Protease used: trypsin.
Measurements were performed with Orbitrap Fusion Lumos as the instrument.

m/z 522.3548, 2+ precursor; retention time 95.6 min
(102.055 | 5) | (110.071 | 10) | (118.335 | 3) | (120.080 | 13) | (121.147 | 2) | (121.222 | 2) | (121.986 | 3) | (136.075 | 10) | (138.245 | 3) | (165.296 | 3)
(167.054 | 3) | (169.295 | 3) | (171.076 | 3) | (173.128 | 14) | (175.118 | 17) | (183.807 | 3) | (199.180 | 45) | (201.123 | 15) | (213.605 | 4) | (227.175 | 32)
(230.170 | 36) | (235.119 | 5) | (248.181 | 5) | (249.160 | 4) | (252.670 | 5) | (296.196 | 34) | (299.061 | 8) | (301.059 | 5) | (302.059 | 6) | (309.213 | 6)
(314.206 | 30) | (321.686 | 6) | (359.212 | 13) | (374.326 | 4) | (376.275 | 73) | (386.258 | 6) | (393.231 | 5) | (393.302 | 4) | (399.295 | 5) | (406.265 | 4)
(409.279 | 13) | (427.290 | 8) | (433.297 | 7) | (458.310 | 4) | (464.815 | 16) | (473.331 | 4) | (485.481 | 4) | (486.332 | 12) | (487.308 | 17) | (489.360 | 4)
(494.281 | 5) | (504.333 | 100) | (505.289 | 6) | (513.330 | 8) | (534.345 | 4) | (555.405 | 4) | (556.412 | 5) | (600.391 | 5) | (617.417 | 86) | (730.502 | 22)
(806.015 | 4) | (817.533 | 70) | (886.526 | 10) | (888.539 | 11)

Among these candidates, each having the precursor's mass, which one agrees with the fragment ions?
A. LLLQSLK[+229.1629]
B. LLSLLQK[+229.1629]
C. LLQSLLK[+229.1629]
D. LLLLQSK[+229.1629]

Choice B (LLSLLQK[+229.1629]). b and y ions with a match: 4 for A, 8 for B, 4 for C and 3 for D.

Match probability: 0.95
Matched peaks:
376.28	y1
504.33	y2
617.42	y3
730.50	y4
817.53	y5
227.18	b2
314.21	b3
427.29	b4
487.31	y2-NH3
600.39	y3-NH3
296.20	b3-H2O
409.28	b4-H2O
199.18	a2
399.30	a4
173.13	internal LS-CO
201.12	internal LS
230.17	tag ion